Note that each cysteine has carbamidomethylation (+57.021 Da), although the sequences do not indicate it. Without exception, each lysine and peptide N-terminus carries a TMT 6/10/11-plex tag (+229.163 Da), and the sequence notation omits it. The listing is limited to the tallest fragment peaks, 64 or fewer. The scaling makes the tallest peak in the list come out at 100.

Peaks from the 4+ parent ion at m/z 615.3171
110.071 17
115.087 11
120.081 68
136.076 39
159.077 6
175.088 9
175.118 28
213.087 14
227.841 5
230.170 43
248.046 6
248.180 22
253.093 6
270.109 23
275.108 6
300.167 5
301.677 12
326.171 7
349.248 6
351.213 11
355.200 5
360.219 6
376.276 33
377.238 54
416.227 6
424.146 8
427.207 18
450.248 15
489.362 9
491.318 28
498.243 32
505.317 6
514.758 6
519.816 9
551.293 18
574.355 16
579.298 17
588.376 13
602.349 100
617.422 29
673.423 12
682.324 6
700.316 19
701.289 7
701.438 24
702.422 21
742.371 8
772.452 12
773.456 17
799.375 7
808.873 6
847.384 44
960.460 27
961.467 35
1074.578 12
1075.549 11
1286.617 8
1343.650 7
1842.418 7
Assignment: FPQVAATGDGPDIIFW(+15.99)AHDR - possible
Interpreted peaks: imm H at 110.07; imm F at 120.08; int. TG at 159.08; y1+ at 175.12; int. PD at 213.09; tag ion at 230.17; int. HD at 253.09; int. DGP at 270.11; int. PDI at 326.17; a1+ at 349.25; b1+ at 377.24; y3+ at 427.21; y4+ at 498.24; a3+ at 574.36; b3+ at 602.35; y5+ at 700.32; b5+ at 772.45; y14-H2O++ at 799.38; y6+ at 847.38; y7+ at 960.46

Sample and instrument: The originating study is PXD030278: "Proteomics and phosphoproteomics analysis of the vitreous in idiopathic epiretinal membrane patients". The sample comes from Homo sapiens. The sample: material: vitreous humor. Enzyme used for proteolysis: trypsin. Fragmentation: HCD; instrument: Orbitrap Exploris 480.